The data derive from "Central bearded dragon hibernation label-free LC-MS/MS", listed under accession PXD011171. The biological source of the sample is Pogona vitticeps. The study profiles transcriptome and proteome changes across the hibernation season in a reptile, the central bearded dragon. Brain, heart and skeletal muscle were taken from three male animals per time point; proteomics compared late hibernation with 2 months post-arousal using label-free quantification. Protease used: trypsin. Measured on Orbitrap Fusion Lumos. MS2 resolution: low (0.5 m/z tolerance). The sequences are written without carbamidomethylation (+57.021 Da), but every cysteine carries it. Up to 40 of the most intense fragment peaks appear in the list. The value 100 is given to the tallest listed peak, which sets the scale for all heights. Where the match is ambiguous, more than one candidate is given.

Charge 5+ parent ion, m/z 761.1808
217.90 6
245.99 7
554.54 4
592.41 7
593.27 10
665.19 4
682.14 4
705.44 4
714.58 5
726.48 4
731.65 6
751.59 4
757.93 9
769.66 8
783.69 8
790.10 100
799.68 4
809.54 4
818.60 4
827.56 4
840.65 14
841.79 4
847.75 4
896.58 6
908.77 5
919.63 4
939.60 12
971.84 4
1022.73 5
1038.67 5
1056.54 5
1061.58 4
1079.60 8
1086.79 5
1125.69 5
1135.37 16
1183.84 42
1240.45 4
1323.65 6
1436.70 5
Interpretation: SKSVSEISTCPFLPPETAETGLCKGSVVASQIEHR
Confidence in the match: 90%
Modified residues: only the fixed ones
Precursor error: -1.0 ppm
Matched intensity: 51%
Bonds covered: 15 of 34
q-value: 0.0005
Protein match: Fetuin-B (FETUB, A0A6J0V010)
Residues: 216-250
Species: Pogona vitticeps
Order taken from the database: S1-I7, P11-F12, E16-T17, A18-G25, S30-Q31, I32-R35
Peaks accounted for:
554.54,y4
769.66,y6
840.65,y7
939.60,y8
1038.67,y9
1125.69,y10
971.84,y18 2+
1086.79,y20 2+
1135.37,y21 2+
1183.84,y22 2+
1240.45,y23 2+
908.77,y25 3+
731.65,b7
818.60,b8
919.63,b9
1079.60,b10
1323.65,b12
1436.70,b13
714.58,b7-NH3
1061.58,b10-H2O
783.69,y22-H2O 3+ or y14-H2O 2+
757.93,parent-H2O 5+
841.79,y7 isotope